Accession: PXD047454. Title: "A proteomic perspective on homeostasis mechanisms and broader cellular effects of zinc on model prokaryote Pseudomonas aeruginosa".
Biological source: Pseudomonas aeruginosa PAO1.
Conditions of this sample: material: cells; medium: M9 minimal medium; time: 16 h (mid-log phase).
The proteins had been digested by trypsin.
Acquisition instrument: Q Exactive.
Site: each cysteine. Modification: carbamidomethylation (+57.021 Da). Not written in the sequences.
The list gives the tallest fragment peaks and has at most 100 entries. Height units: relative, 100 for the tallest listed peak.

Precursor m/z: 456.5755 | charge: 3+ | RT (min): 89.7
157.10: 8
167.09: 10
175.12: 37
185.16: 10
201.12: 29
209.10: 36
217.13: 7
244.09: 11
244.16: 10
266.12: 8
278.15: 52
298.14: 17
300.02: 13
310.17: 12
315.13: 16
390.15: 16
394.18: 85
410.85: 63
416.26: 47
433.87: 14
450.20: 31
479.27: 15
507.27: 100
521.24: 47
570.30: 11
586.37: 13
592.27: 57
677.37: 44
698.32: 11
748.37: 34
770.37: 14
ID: HAGQLLGVAAGDMK, very strong, 99%
PTMs: none
Formula: C58H98N18O18S
Error: +1.4 ppm
Matched intensity: 62%
Bonds covered: 10 of 13
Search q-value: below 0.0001
Source protein: Methyl-accepting chemotaxis protein PctC (pctC, Q9HW93)
Taxon: Pseudomonas aeruginosa
Observed mass: 1366.705 Da
Order not fixed by the main ion series: H1-A2, G11-D12, M13-K14
Assignments:
| m/z | ion |
|---|---|
| 278.15 | y2 |
| 450.20 | y4 |
| 521.24 | y5 |
| 592.27 | y6 |
| 748.37 | y8 |
| 209.10 | b2 |
| 266.12 | b3 |
| 394.18 | b4 |
| 507.27 | b5 |
| 677.37 | b7 |
| 479.27 | b11-H2O++ |
| 157.10 | internal GV |
| 244.09 | internal AGD |
| 315.13 | internal AAGD |